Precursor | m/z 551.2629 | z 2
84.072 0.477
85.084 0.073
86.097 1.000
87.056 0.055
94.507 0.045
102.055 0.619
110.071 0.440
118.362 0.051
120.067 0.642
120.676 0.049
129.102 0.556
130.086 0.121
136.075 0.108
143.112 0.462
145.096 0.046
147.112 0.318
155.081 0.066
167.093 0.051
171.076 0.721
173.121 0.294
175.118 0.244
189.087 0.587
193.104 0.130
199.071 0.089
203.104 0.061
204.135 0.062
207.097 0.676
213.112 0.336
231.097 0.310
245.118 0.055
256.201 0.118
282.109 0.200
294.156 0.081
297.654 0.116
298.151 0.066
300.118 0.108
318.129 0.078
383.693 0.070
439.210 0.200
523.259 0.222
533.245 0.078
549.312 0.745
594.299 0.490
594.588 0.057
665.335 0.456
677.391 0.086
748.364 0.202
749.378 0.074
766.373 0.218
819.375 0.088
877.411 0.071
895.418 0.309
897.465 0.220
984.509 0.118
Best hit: HGVTQAATEST (firm)
PTMs: none
Matched intensity: 45%
Bond coverage: 7 of 10
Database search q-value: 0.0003
Protein: Proteasome subunit alpha type (GSMUA_31660.1, A0A804JYQ0)
Precursor neutral mass: 1100.511 Da
Order taken from the database: H1-V3, T4-Q5
Peaks accounted for:
120.067  y1
207.097  y2
294.156  b3
523.259  b5
594.299  b6
297.654  b6²⁺
665.335  b7
766.373  b8
383.693  b8²⁺
895.418  b9
102.055  y1-H2O
189.087  y2-H2O
318.129  y3-H2O
748.364  b8-H2O
877.411  b9-H2O
439.210  b9-H2O²⁺
167.093  a2
203.104  internal-TE-CO
231.097  internal-TE
110.071  imm(H)

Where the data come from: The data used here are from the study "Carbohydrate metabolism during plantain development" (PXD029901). Sample species: Musa AAB Group. Conditions of this sample: material: fruit pulp; extract: phenol extraction, ammonium acetate precipitation, tryptic digest. The protease here was trypsin. Acquired on Q Exactive.